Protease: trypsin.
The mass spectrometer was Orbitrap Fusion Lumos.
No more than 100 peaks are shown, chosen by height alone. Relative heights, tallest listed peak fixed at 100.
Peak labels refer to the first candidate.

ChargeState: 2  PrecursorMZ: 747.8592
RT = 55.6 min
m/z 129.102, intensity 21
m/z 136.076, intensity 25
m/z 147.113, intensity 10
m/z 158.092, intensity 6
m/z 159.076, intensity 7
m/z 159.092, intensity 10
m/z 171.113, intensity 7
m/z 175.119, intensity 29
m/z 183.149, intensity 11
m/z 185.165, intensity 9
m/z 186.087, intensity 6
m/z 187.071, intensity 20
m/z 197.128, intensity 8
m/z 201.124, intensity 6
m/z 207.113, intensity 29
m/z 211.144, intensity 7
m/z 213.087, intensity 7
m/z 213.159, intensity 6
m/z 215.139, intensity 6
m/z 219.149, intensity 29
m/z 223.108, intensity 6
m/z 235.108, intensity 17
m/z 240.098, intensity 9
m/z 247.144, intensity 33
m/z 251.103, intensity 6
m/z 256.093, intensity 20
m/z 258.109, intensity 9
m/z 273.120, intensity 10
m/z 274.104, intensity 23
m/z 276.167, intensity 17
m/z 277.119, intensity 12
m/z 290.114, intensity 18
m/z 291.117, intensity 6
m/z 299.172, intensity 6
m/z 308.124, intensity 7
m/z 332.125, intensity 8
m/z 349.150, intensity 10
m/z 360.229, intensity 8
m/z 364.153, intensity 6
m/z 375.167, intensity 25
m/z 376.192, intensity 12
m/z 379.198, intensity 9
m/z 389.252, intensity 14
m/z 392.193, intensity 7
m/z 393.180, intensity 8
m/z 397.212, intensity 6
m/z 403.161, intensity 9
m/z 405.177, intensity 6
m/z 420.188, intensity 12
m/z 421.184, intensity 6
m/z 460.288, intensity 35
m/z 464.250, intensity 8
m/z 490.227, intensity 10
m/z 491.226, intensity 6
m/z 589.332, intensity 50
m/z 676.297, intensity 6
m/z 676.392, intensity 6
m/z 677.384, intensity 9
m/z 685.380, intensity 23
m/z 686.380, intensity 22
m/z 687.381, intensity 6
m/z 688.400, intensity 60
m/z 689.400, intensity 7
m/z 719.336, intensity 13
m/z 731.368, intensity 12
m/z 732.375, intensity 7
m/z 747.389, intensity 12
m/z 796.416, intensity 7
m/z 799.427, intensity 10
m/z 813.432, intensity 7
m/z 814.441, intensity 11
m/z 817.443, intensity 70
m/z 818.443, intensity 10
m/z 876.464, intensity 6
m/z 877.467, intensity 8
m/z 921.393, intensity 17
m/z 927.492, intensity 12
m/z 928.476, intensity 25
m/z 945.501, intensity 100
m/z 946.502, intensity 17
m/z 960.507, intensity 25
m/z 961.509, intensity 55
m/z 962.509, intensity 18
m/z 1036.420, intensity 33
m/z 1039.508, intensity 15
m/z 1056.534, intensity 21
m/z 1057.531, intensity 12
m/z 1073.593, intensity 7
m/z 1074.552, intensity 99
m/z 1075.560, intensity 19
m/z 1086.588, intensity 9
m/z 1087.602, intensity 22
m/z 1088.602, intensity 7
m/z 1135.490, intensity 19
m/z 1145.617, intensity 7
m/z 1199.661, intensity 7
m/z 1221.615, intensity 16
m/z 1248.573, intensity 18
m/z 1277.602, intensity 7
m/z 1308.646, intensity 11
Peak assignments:
- y1, 175.119
- y3, 376.192
- y6, 719.336
- y8, 921.393
- y9, 1036.420
- y10, 1135.490
- y11, 1248.573
- b2, 247.144
- b3, 360.229
- y1-NH3, 158.092
- a2, 219.149
Putative IDs:
- FVLVDSDVEDNSR (confidence 90%)
Theoretical neutral mass: 1493.6998 Da | Precursor mass error: +2.7 ppm | Explained intensity: 13% | Cleavages seen: 7 of 12 | Termini: one end was not made by the enzyme | Residues the ladder does not order: F1-V2, S6-D7, V8-D10, N11-S12